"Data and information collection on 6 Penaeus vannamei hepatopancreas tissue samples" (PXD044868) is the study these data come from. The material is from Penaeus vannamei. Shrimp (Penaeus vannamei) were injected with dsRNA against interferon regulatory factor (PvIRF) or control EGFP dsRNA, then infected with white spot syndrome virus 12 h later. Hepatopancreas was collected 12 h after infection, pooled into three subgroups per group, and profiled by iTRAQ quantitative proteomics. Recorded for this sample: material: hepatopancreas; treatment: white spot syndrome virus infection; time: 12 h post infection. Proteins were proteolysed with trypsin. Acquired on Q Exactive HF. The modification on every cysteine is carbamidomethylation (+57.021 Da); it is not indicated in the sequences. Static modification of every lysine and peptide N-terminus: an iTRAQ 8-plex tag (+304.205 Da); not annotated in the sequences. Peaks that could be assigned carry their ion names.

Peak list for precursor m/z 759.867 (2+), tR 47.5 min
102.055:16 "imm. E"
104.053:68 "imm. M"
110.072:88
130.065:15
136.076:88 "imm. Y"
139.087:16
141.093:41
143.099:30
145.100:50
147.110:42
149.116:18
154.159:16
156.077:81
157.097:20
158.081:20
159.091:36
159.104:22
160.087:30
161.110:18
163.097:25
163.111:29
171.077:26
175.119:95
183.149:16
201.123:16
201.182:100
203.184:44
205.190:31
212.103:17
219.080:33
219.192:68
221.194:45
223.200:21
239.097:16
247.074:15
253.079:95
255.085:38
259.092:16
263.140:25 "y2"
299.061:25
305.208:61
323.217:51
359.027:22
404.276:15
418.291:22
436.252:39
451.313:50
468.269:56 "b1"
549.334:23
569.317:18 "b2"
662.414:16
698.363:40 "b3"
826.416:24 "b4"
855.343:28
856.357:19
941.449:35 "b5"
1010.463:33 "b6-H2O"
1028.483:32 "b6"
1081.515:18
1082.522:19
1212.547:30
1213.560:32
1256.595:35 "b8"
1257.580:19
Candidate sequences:
* YTEQDSIDML	99%
Chemical formula: C58[13C]7H103N14[15N]O24S
Calculated monoisotopic mass: 1517.7226 Da
Explained intensity: 21%
Backbone bonds with an ion: 7 of 9
Protein: Uncharacterized protein (C7M84_016032, A0A3R7QFQ3)
Position in protein: 119-128
Measured neutral mass: 1517.719 Da
Residues whose order the peaks leave open: I7-D8, M9-L10